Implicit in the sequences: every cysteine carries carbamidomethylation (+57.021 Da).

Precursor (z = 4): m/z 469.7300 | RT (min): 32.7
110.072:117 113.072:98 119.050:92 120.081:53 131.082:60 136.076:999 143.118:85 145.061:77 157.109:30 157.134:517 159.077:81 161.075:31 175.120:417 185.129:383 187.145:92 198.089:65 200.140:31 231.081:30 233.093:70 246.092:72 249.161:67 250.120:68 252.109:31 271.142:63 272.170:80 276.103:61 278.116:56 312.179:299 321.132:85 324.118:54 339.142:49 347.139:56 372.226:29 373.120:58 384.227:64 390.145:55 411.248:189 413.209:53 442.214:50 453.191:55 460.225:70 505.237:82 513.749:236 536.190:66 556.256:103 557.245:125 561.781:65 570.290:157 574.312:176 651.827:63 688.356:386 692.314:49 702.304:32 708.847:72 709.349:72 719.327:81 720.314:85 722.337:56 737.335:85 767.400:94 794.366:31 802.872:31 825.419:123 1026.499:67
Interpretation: IASGMNYLSNHNYVHR
Probability: 99%
PTMs: none; Calculated mass: 1874.8846 Da; Error: +3.3 ppm; Bonds covered: 12 of 15; Protein match: Ephrin type-A receptor 1 (EPHA1, P21709); Protein's organism: Homo sapiens; Residues whose order the peaks leave open: I1-A2, G4-M5, S9-N10
Annotation: immonium Y (136.076); a2+ (157.134); y1+ (175.120); y5+ (688.356); b2+ (185.129); y2+ (312.179); y8++ (513.749); y3+ (411.248); y4+ (574.312); y9++ (570.290); b6-NH3+ (557.245); y6+ (825.419); immonium H (110.072); b6-H2O+ (556.256); b7+ (737.335); int SNH-H2O (321.132); b7-NH3+ (720.314); y8-NH3++ (505.237); int AS (159.077); b7-H2O+ (719.327); int SG (145.061); int MN (246.092); y11++ iso1 (709.349); y11++ (708.847); b5+ (460.225); int NY-CO (250.120); y8+ (1026.499); y9-NH3++ (561.781); y10++ (651.827); int SGM (276.103); int AS-CO (131.082); int ASGM (347.139); int NY (278.116); int SGMN (390.145); y6++ (413.209); b5-H2O+ (442.214); int SNH (339.142); int NH (252.109); y13++ (802.872); y13-NH3++ (794.366); y1-H2O+ (157.109)

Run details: Species sampled: Homo sapiens. For these spectra the fragmentation method was HCD.